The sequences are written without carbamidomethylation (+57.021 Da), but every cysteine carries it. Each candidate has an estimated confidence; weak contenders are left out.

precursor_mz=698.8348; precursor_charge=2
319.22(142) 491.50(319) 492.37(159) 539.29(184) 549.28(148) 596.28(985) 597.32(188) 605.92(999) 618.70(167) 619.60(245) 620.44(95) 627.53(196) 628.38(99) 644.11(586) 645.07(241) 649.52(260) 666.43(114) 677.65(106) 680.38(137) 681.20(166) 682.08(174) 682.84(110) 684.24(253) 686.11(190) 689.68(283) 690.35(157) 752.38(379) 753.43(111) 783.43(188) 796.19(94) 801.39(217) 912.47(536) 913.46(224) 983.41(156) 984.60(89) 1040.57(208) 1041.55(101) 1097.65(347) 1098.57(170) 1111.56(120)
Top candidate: VSLGGACGVGGYGSR (prob. 99%)
Modifications: only the fixed ones
Calculated mass: 1395.6565 Da
Mass error: -1.0 ppm
Marked peaks:
319.22	y3
539.29	y5
549.28	y12^2
596.28	y6
597.32	y6 13C
605.92	y13^2
649.52	y14^2
684.24	b8-H2O
752.38	y8
753.43	y8 13C
783.43	b9-H2O
801.39	b9
912.47	y9
913.46	y9 13C
983.41	y10
984.60	y10 13C
1040.57	y11
1041.55	y11 13C
1097.65	y12
1098.57	y12 13C

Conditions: Biological source: Sus scrofa domesticus. Experimental condition: material: decellularized breast fatty tissue extracellular matrix. For digestion, trypsin was used. Spectra from LTQ Orbitrap Elite. Fragments were measured at unit resolution, so match them within 0.5 m/z.